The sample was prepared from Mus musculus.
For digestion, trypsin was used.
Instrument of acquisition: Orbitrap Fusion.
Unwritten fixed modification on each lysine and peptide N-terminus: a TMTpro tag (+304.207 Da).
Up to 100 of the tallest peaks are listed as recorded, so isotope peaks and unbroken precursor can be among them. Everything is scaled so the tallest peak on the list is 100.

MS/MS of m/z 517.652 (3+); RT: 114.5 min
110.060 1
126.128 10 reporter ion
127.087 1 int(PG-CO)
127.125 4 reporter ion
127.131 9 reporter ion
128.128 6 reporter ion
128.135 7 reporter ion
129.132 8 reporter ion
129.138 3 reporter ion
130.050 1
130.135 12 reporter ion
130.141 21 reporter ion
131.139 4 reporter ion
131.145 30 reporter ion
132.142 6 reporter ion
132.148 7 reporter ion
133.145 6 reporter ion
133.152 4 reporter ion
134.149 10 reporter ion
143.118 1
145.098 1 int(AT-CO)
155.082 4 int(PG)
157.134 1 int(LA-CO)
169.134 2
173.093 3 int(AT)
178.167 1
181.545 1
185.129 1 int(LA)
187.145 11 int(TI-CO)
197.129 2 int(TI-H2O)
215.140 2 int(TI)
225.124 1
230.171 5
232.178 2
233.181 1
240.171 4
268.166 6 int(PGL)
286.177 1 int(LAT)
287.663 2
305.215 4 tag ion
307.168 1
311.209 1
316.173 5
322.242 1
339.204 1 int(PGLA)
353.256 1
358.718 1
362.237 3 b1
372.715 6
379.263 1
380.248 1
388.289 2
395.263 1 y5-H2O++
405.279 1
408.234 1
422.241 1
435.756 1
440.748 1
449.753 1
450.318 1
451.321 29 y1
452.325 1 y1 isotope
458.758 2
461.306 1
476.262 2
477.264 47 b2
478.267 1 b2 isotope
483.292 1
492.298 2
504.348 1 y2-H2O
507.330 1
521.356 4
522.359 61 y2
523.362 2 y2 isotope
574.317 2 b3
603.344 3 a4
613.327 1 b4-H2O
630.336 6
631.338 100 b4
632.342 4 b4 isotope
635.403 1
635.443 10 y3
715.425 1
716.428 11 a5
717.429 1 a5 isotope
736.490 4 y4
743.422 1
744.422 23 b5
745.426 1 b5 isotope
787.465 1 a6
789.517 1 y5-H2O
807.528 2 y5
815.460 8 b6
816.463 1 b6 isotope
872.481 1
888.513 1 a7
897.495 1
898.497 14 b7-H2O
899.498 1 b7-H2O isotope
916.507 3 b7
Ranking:
1. GDPGLATIAK, 0.99
Mods: only the fixed ones | Chemical formula: C57[13C]14H121N13[15N]4O20 | Theoretical neutral mass: 1549.9325 Da | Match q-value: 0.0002 | From protein: Gamma-aminobutyric acid receptor subunit alpha-1 (Gabra1, P62812) | Protein positions: 381-390 | Species: Mus musculus | Precursor neutral mass: 1549.934 Da | Residues the ladder does not order: none